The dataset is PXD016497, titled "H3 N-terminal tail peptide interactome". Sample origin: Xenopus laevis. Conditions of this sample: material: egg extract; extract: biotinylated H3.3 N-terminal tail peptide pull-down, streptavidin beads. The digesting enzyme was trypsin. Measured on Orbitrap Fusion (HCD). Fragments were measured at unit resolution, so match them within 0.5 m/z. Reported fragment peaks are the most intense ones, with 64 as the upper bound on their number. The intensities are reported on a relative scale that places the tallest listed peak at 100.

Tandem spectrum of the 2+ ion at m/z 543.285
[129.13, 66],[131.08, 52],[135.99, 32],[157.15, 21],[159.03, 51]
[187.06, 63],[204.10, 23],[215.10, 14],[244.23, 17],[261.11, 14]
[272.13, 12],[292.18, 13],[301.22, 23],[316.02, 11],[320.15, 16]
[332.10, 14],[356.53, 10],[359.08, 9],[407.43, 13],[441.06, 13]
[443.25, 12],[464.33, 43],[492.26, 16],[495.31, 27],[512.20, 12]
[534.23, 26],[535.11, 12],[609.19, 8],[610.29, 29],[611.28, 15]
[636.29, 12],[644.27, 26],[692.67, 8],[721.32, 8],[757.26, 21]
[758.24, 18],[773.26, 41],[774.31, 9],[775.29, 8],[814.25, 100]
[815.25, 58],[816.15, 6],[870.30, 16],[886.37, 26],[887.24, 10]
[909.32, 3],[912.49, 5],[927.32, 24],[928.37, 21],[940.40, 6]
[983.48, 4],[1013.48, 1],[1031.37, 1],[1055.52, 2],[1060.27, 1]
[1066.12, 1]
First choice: SALGFDYKGK
Chance of being right: 0.99
PTMs: none
Matched intensity: 61%
Cleavages seen: 7 of 9
Precursor neutral mass: 1084.555 Da
Ion assignments: 204.10: y2 | 332.10: y3 | 495.31: y4 | 610.29: y5 | 757.26: y6 | 814.25: y7 | 927.32: y8 | 464.33: y8²⁺ | 159.03: b2 | 272.13: b3 | 129.13: y1-H2O | 187.06: y2-NH3 | 909.32: y8-H2O | 131.08: a2 | 244.23: a3 | 301.22: a4 | 534.23: precursor-H2O²⁺ | 135.99: imm Y | 815.25: y7 isotope